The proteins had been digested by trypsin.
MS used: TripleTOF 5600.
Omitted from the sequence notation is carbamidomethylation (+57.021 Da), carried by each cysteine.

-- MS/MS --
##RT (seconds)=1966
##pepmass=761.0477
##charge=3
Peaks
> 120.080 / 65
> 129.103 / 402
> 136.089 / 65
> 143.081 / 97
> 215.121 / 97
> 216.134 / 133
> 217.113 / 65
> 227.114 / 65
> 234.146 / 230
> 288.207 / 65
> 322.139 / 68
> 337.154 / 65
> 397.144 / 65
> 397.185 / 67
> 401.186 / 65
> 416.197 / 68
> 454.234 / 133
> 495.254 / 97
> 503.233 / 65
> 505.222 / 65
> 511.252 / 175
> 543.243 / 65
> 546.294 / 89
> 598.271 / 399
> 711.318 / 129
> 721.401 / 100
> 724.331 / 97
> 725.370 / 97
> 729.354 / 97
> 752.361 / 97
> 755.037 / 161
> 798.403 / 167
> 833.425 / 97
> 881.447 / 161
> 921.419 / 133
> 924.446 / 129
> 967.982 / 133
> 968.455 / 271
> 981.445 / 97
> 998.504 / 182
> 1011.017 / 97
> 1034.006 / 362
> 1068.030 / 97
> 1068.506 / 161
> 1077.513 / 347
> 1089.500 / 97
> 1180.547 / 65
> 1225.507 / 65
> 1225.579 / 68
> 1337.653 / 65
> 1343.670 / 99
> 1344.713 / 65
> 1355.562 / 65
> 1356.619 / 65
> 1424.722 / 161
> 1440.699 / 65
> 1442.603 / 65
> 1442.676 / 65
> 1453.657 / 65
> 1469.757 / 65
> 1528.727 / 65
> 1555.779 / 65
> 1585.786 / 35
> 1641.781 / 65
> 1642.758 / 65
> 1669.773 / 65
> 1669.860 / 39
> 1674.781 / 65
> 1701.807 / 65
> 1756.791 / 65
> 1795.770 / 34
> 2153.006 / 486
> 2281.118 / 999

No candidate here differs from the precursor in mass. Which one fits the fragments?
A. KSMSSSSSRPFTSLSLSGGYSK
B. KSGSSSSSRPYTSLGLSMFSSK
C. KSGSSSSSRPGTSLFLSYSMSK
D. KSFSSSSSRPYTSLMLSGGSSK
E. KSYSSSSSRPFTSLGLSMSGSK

KSMSSSSSRPFTSLSLSGGYSK (A). Matched b and y fragment ions: 11 for A, 5 for B, 3 for C, 4 for D and 3 for E.

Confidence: 90%
Peak assignments: [(120.080, "imm F"), (129.103, "y1-H2O"), (216.134, "b2"), (234.146, "y2"), (416.197, "b4-H2O"), (454.234, "y4"), (503.233, "b5-H2O"), (511.252, "y5"), (546.294, "int(PFTSL)"), (598.271, "y6"), (755.037, "parent-H2O+++"), (798.403, "y8"), (833.425, "b16-H2O++"), (921.419, "b9-NH3"), (924.446, "y18++"), (967.982, "y19++"), (998.504, "y10"), (1068.506, "y21-NH3++"), (1343.670, "y13"), (2153.006, "y21"), (2281.118, "parent")]